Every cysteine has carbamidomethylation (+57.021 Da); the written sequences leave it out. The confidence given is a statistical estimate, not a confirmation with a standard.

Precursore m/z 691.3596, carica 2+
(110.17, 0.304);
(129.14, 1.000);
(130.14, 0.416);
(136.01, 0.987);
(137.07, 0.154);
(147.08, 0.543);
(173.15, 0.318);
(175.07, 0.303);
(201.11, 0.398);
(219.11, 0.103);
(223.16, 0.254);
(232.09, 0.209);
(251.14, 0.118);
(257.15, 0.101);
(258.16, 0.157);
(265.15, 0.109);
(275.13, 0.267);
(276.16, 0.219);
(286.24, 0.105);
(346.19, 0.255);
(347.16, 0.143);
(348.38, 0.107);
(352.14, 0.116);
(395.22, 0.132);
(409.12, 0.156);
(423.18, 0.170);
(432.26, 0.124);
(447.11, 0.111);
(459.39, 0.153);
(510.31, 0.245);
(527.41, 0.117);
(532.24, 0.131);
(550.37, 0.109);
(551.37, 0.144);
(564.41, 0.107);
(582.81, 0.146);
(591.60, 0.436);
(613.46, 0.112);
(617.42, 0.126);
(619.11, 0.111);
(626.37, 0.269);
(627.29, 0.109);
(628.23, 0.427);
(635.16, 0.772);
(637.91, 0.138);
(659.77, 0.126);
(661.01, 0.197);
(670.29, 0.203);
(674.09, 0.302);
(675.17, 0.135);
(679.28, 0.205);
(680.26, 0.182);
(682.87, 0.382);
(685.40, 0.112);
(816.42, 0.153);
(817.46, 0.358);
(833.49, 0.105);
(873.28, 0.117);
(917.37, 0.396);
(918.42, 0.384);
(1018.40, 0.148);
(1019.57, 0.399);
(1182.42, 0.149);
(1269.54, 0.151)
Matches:
- ISYTTHEQFKK	99%
PTMs: none
Precursor error: +0.6 ppm
Share of listed intensity explained: 46%
Bond coverage: 9 of 10
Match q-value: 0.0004
Precursor neutral mass: 1380.705 Da
Fragment matches:
m/z 129.14: y1-H2O
m/z 136.01: Imm-Y
m/z 635.16: y10++
m/z 147.08: y1
m/z 591.60: y9++
m/z 201.11: b2
m/z 917.37: y7
m/z 173.15: a2
m/z 110.17: Imm-H
m/z 275.13: y2
m/z 346.19: b3-H2O
m/z 679.28: y5
m/z 258.16: y2-NH3
m/z 816.42: y6
m/z 459.39: y7++
m/z 1018.40: y8
m/z 532.24: y4-H2O
m/z 352.14: b6++
m/z 447.11: b4-H2O
m/z 550.37: y4
m/z 257.15: y2-H2O

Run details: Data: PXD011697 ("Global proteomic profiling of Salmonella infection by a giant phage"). The analysed material came from Salmonella phage SPN3US. Sample details: material: cells; medium: M9CA medium with glucose. Cleavage enzyme: trypsin. Acquisition was done on Orbitrap Fusion Lumos. The fragment scans are low resolution (about ±0.5 m/z).